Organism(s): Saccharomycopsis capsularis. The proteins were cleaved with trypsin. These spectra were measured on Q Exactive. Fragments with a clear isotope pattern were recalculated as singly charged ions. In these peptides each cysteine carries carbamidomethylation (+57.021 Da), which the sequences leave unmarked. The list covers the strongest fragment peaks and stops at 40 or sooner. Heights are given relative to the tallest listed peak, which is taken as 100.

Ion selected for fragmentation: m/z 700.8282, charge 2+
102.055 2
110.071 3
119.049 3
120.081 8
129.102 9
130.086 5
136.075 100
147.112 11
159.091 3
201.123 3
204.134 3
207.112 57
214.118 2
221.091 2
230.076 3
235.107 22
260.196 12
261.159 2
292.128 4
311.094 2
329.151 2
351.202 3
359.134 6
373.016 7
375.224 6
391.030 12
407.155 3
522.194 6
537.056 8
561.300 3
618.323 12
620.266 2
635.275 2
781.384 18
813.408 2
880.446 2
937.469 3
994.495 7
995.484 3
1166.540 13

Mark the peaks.
147.112 y1 +K | 260.196 y2 +L | 375.224 y3 +D | 561.300 y4 +W | 618.323 y5 +G | 781.384 y6 +Y | 880.446 y7 +V | 937.469 y8 +G | 994.495 y9 +G | 1166.540 y11 +GN[Deamidated] | 235.107 b2 +YA | 292.128 b3 +G | 407.155 b4 +N[Deamidated] | 620.266 b7 +GGV | 129.102 y1-H2O | 130.086 y1-NH3 | 207.112 a2 | 214.118 int(GGV) | 221.091 int(YG) | 230.076 int(GN[Deamidated]G) | 359.134 int(GWD) | 522.194 int(YGWD) | 136.075 imm(Y) | 159.091 imm(W)

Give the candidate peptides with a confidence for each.
YAGN[Deamidated]GGVYGWDLK [high, 99%]

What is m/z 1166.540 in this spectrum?
The ion y11 accounts for m/z 1166.540: the last 11 residues (GNGGVYGWDLK), charge 1+.